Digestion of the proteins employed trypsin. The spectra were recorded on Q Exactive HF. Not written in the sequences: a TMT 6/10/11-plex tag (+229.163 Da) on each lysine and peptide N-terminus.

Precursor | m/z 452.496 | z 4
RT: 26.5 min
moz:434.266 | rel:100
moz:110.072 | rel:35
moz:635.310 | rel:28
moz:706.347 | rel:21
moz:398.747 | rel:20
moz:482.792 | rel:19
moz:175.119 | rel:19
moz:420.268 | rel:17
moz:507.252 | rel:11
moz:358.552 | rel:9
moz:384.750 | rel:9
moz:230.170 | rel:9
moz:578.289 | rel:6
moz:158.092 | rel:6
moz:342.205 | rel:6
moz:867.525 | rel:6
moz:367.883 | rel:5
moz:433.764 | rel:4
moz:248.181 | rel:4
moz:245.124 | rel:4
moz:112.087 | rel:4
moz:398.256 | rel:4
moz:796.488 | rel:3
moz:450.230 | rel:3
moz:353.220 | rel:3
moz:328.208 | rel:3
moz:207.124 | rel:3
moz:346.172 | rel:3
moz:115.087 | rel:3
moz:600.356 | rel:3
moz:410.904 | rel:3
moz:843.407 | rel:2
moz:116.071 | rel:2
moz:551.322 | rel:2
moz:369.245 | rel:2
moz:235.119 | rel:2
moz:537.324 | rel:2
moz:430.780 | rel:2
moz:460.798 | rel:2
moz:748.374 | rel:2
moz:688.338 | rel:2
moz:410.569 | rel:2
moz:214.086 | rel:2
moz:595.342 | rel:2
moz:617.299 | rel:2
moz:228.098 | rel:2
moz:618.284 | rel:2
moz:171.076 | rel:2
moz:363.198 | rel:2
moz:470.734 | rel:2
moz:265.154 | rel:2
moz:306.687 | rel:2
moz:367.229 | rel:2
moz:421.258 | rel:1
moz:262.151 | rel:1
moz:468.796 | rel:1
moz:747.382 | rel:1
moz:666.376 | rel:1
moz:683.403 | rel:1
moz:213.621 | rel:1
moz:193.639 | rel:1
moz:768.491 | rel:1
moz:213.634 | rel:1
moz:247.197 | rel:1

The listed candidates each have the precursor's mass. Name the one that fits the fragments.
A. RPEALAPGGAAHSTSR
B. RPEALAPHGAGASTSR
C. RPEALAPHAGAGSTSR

Answer: C (RPEALAPHAGAGSTSR). Matched b and y ions: 15 for A, 20 for B and 22 for C.

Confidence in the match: 0.99
Peak annotations:
- 110.072: H immonium
- 112.087: R-NH3 immonium
- 158.092: y1-NH3+
- 175.119: y1+
- 193.639: b1++
- 207.124: internal PH-CO
- 230.170: intact tag
- 235.119: internal PH
- 245.124: y2-NH3+
- 262.151: y2+
- 306.687: b3++
- 342.205: b4++
- 346.172: y3-NH3+
- 353.220: internal ALAP
- 363.198: y3+
- 367.883: b8+++
- 398.747: b5++
- 410.569: b10+++
- 410.904: b10+++ 13C
- 434.266: b6++
- 450.230: y4+
- 470.734: y10++
- 482.792: b7++
- 507.252: y5+
- 551.322: b8++
- 578.289: y6+
- 595.342: b3-NH3+
- 617.299: y7-H2O+
- 618.284: y7-NH3+
- 635.310: y7+
- 666.376: b4-NH3+
- 683.403: b4+
- 688.338: y8-H2O+
- 706.347: y8+
- 768.491: a5+
- 796.488: b5+
- 843.407: y9+
- 867.525: b6+